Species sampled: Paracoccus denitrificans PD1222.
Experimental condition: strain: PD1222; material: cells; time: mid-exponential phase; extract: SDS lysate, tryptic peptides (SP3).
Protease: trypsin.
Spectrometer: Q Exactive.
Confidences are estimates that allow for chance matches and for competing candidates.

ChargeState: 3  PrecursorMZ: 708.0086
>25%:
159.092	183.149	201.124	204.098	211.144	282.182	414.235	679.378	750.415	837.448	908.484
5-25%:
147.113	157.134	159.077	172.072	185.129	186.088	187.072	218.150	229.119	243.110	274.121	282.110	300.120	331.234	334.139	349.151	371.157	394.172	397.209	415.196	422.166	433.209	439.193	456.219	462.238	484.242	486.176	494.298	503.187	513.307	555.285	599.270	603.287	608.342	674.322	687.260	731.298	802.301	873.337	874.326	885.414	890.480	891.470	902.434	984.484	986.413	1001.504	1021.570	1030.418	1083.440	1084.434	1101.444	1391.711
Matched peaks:
mz,ion
159.092,Imm-W
201.124,a2
837.448,y8
908.484,y9
679.378,y6
750.415,y7
229.119,b2
503.187,WSND internal
187.072,DA internal
218.150,y2
1101.444,b10
300.120,DPS internal
608.342,y5
371.157,PSDA internal
331.234,y3
415.196,b3
349.151,ANY internal
1021.570,y10
731.298,b6
494.298,y4
185.129,AL internal
159.077,AS internal
147.113,y1
186.088,AN internal
282.110,DPS-H2O internal
890.480,y9-H2O
1084.434,b10-H2O M+1
274.121,WS internal
484.242,PSDAL internal
157.134,AL-CO internal
462.238,ANYL internal
1030.418,b9
1391.711,y14
1083.440,b10-H2O
Candidates, best first:
  DIWSNDPSDALASAANYLAK (near certain)
Formula: C93H140N24O33
Monoisotopic mass: 2121.0015 Da
Share of listed intensity explained: 60%
Protein: Lytic murein transglycosylase (Pden_1653, A1B2K6)
Position in protein: 231-250
Organism: Paracoccus denitrificans
Precursor neutral mass: 2121.004 Da
Order taken from the database: D1-I2, S4-D6, P7-D9